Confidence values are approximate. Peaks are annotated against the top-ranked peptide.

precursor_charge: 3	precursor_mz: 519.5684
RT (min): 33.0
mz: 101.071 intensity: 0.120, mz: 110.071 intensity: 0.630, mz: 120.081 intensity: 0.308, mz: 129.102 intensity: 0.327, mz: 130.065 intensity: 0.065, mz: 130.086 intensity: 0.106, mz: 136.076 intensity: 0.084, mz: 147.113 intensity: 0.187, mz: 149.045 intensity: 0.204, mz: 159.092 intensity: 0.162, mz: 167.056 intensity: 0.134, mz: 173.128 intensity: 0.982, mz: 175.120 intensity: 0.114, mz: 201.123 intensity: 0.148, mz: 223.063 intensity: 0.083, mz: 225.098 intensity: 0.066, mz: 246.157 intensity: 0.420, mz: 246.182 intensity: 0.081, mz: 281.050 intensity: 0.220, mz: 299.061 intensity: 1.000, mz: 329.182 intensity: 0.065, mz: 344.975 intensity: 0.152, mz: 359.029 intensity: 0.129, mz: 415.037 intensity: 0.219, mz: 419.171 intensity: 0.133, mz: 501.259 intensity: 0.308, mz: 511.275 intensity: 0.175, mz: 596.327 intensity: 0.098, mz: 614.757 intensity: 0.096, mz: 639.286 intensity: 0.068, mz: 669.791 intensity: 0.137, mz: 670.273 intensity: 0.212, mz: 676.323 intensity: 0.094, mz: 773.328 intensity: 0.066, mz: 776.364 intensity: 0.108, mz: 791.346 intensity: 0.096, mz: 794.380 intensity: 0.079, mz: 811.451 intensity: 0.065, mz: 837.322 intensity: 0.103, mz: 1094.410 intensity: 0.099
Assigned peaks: 175.120 -> y1, 246.157 -> y2, 676.323 -> y6, 791.346 -> y7, 614.757 -> y11 2+, 201.123 -> b2, 329.182 -> b3, 773.328 -> y7-H2O, 669.791 -> y12-H2O 2+, 670.273 -> y12-NH3 2+, 173.128 -> a2, 101.071 -> immonium Q, 110.071 -> immonium H
Peptide: SIQNGEHDSVEDAR [90%]
Modifications: none; Chemical formula: C61H97N21O27; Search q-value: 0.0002; Precursor neutral mass: 1555.683 Da; Residues whose order the peaks leave open: S1-I2, N4-H7, S9-D12

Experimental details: Protease for the digest: trypsin. Fragment ions were generated by HCD.